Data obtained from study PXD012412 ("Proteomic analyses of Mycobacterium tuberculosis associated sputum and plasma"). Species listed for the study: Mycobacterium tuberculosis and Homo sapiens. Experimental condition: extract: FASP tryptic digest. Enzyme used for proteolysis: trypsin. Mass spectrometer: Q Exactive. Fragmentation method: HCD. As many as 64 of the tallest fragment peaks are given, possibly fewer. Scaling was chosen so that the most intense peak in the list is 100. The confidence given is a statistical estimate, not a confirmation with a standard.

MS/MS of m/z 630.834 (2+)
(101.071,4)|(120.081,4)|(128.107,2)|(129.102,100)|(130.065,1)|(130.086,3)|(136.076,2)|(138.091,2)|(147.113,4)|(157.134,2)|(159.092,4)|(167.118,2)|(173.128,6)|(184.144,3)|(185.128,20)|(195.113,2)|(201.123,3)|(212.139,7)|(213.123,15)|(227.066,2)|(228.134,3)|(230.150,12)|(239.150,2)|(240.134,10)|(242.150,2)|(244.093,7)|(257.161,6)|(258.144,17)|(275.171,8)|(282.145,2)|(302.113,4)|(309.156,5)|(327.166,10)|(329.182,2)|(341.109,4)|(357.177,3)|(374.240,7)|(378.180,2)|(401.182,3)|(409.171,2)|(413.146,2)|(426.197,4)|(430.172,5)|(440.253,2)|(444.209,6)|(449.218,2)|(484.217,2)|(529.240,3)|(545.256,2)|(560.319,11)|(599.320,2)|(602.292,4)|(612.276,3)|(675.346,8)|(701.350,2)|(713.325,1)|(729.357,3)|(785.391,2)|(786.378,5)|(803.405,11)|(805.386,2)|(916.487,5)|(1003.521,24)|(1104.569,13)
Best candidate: (+57.02)-VTSIQDWVQK (prob. 0.85); else anything else (prob. 0.15)
Modifications: carbamidomethylation on the N-terminus | Chemical formula: C56H89N15O18 | Monoisotopic mass: 1259.6510 Da | Bond coverage: 9 of 9 | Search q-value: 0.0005 | Taxon: Homo sapiens | Precursor neutral mass: 1259.653 Da
Fragment annotation: 101.071 [immonium Q], 129.102 [a1], 130.086 [y1-17], 147.113 [y1], 159.092 [immonium W], 173.128 [int. SI-28], 201.123 [int. SI], 228.134 [int. VQ], 230.150 [a2], 240.134 [b2-18], 242.150 [int. IQ], 244.093 [int. QD], 257.161 [y2-18], 258.144 [b2], 275.171 [y2], 302.113 [int. DW], 327.166 [b3-18], 329.182 [int. SIQ], 357.177 [int. IQD], 374.240 [y3], 401.182 [int. DWV], 430.172 [int. QDW], 440.253 [b4-18], 444.209 [int. SIQD], 529.240 [int. QDWV], 560.319 [y4], 675.346 [y5], 701.350 [b6], 785.391 [y6-18], 786.378 [y6-17], 803.405 [y6], 916.487 [y7], 1003.521 [y8], 1104.569 [y9]